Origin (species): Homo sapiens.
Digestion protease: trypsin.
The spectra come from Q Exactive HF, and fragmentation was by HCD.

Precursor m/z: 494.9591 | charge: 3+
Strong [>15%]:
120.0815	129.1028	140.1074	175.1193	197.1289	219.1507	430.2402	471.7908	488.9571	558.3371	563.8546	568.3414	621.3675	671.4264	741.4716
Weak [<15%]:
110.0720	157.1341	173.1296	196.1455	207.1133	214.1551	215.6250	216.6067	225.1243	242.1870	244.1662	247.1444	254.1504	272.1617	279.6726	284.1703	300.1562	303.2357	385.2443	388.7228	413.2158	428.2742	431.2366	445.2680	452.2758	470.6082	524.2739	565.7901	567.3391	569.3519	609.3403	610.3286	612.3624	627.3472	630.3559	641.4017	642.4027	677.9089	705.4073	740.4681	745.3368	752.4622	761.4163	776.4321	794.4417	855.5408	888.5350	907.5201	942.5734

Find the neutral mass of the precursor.
1481.855 Da, calculated as (m/z − 1.00728) × 3.

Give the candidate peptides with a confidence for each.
{"QLDK[Propionyl]SK[Propionyl]LKPGTR": "highly likely, 90%"}

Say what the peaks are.
430.2402 y(4); 488.9571 p-H2O(3+); 621.3675 y(10)(2+); 471.7908 y(8)(2+); 563.8546 y(9)(2+); 175.1193 y(1); 671.4264 y(6); 558.3371 y(5); 794.4417 b(6)-H2O; 567.3391 b(9)-NH3(2+); 428.2742 y(7)(2+); 214.1551 a(2); 907.5201 b(7)-H2O; 272.1617 K[Propionyl]S internal; 942.5734 y(8); 207.1133 y(4)-NH3(2+); 225.1243 b(2)-NH3; 215.6250 y(4)(2+); 279.6726 y(5)(2+); 300.1562 DK[Propionyl] internal; 244.1662 K[Propionyl]S-CO internal; 677.9089 y(11)(2+); 413.2158 y(4)-NH3; 612.3624 y(10)-H2O(2+); 242.1870 LK internal; 385.2443 SK[Propionyl]L internal; 855.5408 y(7); 610.3286 b(5)-H2O; 524.2739 b(4)-NH3; 452.2758 y(11)(3+); 254.1504 K[Propionyl]S-H2O internal